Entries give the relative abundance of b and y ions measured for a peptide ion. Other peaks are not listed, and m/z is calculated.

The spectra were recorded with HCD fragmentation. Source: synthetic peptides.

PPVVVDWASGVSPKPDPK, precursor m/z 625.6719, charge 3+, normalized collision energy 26
147.113	30	y1
244.166	729	y2
294.181	10	b3
393.250	20	b4
492.318	20	b5
607.345	30	b6
681.393	30	y6
793.424	20	b7
816.425	999	b16^2+
864.461	20	b8
1008.515	20	b10
1011.547	20	y10
1107.583	20	b11
1194.615	20	b12

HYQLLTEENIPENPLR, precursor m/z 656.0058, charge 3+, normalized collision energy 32
175.119	40	y1
301.130	50	b2
363.201	190	y6^2+
378.706	20	b6^2+
385.256	60	y3
429.188	50	b3
499.299	140	y4
542.272	130	b4
621.312	30	b10^2+
628.341	90	y5
655.356	200	b5
725.394	999	y6
756.404	60	b6
838.478	40	y7
885.446	80	b7
952.521	40	y8
1014.489	90	b8
1081.564	10	y9
1128.532	160	b9
1241.616	20	b10

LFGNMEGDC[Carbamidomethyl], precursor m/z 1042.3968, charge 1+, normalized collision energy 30
179.048	999	y1
261.160	709	b2
294.075	699	y2
318.181	230	b3
351.097	639	y3
432.224	639	b4
480.139	569	y4
563.265	480	b5
611.180	619	y5
725.223	190	y6

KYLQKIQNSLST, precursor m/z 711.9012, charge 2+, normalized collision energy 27
120.066	77	y1
207.098	472	y2
292.166	318	b2
320.182	66	y3
405.250	428	b3
407.214	44	y4
451.777	33	b7^2+
508.798	121	b8^2+
521.257	66	y5
533.308	439	b4
552.314	603	b9^2+
608.856	999	b10^2+
647.854	22	y11^2+
649.315	198	y6
652.372	845	b11^2+
661.403	516	b5
762.399	77	y7
774.487	516	b6
890.494	329	y8
902.546	351	b7
1016.589	187	b8
1018.553	241	y9
1103.621	176	b9
1131.637	450	y10
1216.705	263	b10
1294.700	263	y11
1303.737	22	b11

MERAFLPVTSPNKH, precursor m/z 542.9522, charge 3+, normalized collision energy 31
156.077	260	y1
248.137	70	y4^2+
284.172	40	y2
291.653	70	y5^2+
318.152	50	b5^2+
342.177	90	y6^2+
374.694	120	b6^2+
391.711	10	y7^2+
398.215	30	y3
417.191	10	b3
423.221	559	b7^2+
440.238	350	y8^2+
472.755	40	b8^2+
488.229	10	b4
495.267	330	y4
496.780	10	y9^2+
523.279	40	b9^2+
582.299	200	y5
635.297	320	b5
683.347	579	y6
748.381	999	b6
782.416	130	y7
879.468	170	y8
944.502	100	b8
1045.550	20	b9
1132.582	10	b10

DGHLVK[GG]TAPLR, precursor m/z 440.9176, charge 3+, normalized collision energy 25
175.119	60	y1
193.132	90	y3^2+
228.650	20	y4^2+
288.203	20	y2
310.115	120	b3
382.706	120	b6^2+
385.256	999	y3
400.243	130	y6^2+
423.199	190	b4
433.230	80	b7^2+
449.777	20	y7^2+
456.293	340	y4
468.749	110	b8^2+
522.267	320	b5
557.341	470	y5
764.405	60	b6
865.453	10	b7